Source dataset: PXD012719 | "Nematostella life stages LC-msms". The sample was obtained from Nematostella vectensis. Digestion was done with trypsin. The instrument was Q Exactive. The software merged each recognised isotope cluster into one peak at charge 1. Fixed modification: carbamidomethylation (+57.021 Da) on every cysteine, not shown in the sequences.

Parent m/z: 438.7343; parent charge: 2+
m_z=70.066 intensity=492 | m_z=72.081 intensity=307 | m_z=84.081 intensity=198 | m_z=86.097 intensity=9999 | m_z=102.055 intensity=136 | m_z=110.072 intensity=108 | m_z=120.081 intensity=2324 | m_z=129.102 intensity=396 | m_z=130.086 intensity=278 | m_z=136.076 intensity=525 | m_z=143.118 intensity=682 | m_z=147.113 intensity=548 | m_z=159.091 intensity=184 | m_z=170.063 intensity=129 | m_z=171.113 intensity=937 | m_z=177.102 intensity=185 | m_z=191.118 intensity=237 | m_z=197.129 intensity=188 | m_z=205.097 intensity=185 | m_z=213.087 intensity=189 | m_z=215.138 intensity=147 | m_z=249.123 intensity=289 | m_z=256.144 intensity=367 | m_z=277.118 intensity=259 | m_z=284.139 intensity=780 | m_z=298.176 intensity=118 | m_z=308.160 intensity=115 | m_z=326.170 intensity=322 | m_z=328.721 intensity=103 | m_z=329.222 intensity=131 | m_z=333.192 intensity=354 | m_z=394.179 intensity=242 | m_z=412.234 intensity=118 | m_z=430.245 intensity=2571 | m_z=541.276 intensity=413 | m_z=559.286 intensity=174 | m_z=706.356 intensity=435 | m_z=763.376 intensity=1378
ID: LGFEPWK (0.99)
Molecular formula: C44H61N9O10
Calculated monoisotopic mass: 875.4541 Da
Bonds covered: 6 of 6
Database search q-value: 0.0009
Protein match: Probable glutamine--tRNA ligase (NEMVEDRAFT_v1g167786, A7S8N2)
Precursor neutral mass: 875.454 Da
Specificity: one end was not made by the enzyme
Order not fixed by the main ion series: none
Matched peaks: 70.066 -> immonium P, 84.081 -> immonium K-NH3, 86.097 -> immonium L/I, 102.055 -> immonium E, 120.081 -> immonium F, 129.102 -> y(1)-H2O, 130.086 -> y(1)-NH3, 143.118 -> a(2), 147.113 -> y(1), 159.091 -> immonium W, 171.113 -> b(2), 177.102 -> internal GF-CO, 205.097 -> internal GF, 249.123 -> internal FE-CO, 256.144 -> internal PW-CO, 277.118 -> internal FE, 284.139 -> internal PW, 333.192 -> y(2), 412.234 -> y(3)-H2O, 430.245 -> y(3), 541.276 -> y(4)-H2O, 559.286 -> y(4), 706.356 -> y(5), 763.376 -> y(6)